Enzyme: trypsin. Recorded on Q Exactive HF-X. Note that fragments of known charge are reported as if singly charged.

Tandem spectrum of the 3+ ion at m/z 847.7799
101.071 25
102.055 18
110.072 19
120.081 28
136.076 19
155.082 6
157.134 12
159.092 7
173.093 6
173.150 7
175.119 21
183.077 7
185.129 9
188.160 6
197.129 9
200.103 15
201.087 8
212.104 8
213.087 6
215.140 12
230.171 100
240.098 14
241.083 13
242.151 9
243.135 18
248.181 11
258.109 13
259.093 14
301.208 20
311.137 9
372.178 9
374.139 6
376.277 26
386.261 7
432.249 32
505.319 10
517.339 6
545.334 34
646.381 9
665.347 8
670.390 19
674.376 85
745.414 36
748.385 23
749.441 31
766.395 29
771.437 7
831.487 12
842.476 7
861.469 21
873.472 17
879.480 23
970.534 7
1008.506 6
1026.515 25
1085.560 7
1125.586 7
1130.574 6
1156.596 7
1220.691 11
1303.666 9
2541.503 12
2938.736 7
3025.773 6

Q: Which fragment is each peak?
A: 175.119 y1+, 670.390 y6+, 771.437 y7+, 842.476 y8+, 970.534 y9+, 1085.560 y10+, 1156.596 y11+, 1303.666 y12+, 665.347 b5+, 766.395 b6+, 879.480 b7+, 1026.515 b8+, 1125.586 b9+, 748.385 b6-H2O+, 861.469 b7-H2O+, 1008.506 b8-H2O+, 101.071 imm. Q, 120.081 imm. F, 136.076 imm. Y, 230.171 cleaved tag

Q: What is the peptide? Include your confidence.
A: [TMT6plex]-GAGSYTIM[Oxidation]VLFADQATPTSPIR
Confidence in the match: near certain

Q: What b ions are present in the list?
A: b5, b6, b7, b8 and b9.

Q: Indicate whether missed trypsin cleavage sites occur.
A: Zero missed sites.